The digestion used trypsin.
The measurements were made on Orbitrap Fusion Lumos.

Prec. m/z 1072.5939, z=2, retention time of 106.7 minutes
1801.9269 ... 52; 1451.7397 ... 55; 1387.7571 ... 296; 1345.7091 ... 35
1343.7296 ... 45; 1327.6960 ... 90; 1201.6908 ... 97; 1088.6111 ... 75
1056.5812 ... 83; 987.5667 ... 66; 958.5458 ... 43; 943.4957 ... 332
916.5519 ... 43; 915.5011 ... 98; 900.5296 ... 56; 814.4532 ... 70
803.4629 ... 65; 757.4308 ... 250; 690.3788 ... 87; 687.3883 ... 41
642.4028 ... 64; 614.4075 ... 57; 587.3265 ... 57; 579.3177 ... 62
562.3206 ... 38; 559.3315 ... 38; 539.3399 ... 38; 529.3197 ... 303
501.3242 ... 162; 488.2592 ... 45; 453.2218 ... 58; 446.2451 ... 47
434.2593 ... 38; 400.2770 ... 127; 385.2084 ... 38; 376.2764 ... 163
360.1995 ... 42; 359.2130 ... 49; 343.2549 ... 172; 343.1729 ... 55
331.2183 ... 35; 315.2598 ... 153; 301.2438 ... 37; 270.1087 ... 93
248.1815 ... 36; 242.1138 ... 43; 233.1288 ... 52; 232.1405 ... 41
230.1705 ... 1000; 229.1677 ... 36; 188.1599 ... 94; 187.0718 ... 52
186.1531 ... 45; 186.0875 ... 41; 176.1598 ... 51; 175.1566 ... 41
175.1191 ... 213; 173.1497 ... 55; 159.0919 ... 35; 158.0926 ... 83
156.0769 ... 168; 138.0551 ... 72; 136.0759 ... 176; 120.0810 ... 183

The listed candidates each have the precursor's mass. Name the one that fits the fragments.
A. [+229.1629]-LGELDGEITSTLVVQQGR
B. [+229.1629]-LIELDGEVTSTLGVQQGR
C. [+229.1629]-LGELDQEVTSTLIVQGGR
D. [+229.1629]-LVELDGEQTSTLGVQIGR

Candidate A: [+229.1629]-LGELDGEITSTLVVQQGR. b and y ions matched in the spectrum: 20 for A, 9 for B, 9 for C and 5 for D.

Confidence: 99%
Peak assignments: 158.0926 y1-NH3 | 175.1191 y1 | 186.0875 internal-QG | 187.0718 internal-GE | 230.1705 tag ion | 232.1405 y2 | 315.2598 a1 | 343.1729 y3-NH3 | 343.2549 b1 | 360.1995 y3 | 400.2770 b2 | 488.2592 y4 | 501.3242 a3 | 529.3197 b3 | 587.3265 y5 | 614.4075 a4 | 642.4028 b4 | 757.4308 b5 | 814.4532 b6 | 900.5296 y8 | 915.5011 a7 | 943.4957 b7 | 987.5667 y9 | 1056.5812 b8 | 1088.6111 y10 | 1201.6908 y11 | 1327.6960 b11-H2O | 1345.7091 b11 | 1387.7571 y13 | 1801.9269 y17